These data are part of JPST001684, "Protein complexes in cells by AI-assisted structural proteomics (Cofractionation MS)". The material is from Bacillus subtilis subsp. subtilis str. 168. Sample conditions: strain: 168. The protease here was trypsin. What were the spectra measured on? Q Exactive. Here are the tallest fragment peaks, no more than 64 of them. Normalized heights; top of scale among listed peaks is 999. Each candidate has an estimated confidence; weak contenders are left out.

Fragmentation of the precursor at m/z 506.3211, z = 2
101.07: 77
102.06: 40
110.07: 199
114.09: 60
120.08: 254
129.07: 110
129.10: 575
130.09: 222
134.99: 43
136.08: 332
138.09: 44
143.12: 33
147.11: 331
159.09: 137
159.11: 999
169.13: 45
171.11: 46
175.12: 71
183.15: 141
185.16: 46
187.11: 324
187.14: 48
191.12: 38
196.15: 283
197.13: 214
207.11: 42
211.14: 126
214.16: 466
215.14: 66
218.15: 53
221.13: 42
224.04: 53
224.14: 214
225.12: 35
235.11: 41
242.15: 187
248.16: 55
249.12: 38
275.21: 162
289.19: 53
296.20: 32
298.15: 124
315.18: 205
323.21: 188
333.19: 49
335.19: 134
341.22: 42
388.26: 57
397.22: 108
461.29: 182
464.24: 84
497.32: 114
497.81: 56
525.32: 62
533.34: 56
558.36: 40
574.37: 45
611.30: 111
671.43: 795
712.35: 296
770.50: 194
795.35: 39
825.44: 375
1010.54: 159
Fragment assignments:
101.07 → a1
129.10 → y1-H2O
130.09 → y1-NH3
147.11 → y1
159.09 → immonium W
214.16 → a2
224.14 → b2-H2O
225.12 → b2-NH3
242.15 → b2
275.21 → y2
323.21 → b3-H2O
341.22 → b3
397.22 → internal PIW
461.29 → y3
497.32 → precursor-H2O++
497.81 → precursor-NH3++
525.32 → internal PIWK
533.34 → b5-H2O
574.37 → y4
671.43 → y5
770.50 → y6
Top candidate: QIVPIWKK [0.99]
Mods: none; Theoretical neutral mass: 1010.6277 Da; Precursor mass error: -0.0 ppm; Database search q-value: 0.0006; Organism: Bacillus subtilis; Measured neutral mass: 1010.628 Da; Order taken from the database: Q1-I2